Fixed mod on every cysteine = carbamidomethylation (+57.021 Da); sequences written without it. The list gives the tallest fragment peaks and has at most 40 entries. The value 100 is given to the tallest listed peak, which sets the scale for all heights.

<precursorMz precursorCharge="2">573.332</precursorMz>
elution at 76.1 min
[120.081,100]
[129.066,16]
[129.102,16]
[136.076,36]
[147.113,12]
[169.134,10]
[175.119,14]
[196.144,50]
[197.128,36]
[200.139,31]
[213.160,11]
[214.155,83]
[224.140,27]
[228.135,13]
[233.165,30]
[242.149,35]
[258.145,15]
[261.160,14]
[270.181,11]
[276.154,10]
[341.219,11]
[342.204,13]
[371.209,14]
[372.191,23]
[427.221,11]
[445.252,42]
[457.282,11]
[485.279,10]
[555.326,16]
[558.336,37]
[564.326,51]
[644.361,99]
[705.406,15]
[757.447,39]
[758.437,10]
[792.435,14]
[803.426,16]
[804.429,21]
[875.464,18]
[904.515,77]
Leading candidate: QIFIAPSIEK (99%)
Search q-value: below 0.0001
From protein: MacB-like periplasmic core domain-containing protein (BSQ49_04765, A0A3Q8CBY0)
Protein positions: 158-167
Taxon: Liquorilactobacillus hordei
Measured neutral mass: 1144.649 Da
Order not shown by the fragments: Q1-I2, A5-I8
Fragment ions: imm F = 120.081, y1-18 = 129.102, y1 = 147.113, a2 = 214.155, b2-18 = 224.140, int(IF-28) = 233.165, b2 = 242.149, y2-18 = 258.145, int(IF) = 261.160, y2 = 276.154, b3-18 = 371.209, b3-17 = 372.191, int(PSIE) = 427.221, b4-17 = 485.279, b5-18 = 555.326, parent-18(2+) = 564.326, y6 = 644.361, y7 = 757.447, y8 = 904.515

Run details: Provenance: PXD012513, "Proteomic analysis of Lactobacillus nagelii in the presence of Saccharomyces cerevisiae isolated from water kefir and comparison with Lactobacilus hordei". Sample conditions: organism: Liquorilactobacillus hordei; strain: TMW 1.1822; material: whole culture cells; treatment: none (single culture); time: 10 hour; medium: water kefir medium. The peptides result from digestion with trypsin. Measured on Q Exactive HF (HCD).